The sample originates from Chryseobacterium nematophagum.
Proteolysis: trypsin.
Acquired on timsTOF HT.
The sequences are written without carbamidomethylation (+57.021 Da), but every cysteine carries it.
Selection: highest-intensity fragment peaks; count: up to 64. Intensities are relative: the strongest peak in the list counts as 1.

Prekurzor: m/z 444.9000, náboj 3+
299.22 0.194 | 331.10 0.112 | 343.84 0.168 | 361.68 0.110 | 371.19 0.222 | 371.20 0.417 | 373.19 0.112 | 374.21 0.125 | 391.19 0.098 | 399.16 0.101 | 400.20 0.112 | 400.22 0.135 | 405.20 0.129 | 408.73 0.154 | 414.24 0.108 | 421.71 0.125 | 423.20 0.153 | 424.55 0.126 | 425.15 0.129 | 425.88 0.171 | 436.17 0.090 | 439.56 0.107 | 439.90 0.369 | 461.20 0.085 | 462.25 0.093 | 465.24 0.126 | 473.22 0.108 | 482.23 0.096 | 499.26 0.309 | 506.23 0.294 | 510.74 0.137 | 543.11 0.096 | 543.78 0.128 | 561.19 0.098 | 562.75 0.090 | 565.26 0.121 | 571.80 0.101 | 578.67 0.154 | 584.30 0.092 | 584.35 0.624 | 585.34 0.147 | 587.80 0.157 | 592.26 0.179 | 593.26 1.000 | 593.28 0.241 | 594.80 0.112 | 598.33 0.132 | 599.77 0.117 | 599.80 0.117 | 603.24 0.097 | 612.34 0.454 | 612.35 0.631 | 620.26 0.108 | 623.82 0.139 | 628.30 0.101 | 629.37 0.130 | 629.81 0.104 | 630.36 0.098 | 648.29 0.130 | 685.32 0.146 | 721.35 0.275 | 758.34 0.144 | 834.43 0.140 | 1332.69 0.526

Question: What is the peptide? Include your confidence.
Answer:
#1 RVDQLKSDQ(deam)SR: almost certain

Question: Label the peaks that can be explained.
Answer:
371.20,b3
373.19,y3-H2O
391.19,y3
414.24,b7²⁺
482.23,b4-NH3
499.26,b4
506.23,y4
584.35,a5
593.26,y5
612.35,b5
721.35,y6
834.43,y7
1332.69,precursor

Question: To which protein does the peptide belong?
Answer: Keratin, type II cytoskeletal 1 (KRT1, P04264, Homo sapiens), residues 241 to 251.

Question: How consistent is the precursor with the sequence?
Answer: We calculate m/z 444.9004, so the error is -0.9 ppm.

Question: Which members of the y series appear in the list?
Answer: y3, y4, y5, y6 and y7.

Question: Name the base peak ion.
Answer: m/z 593.26 is identified as y5, representing the last 5 residues (SDQSR), charge 1+.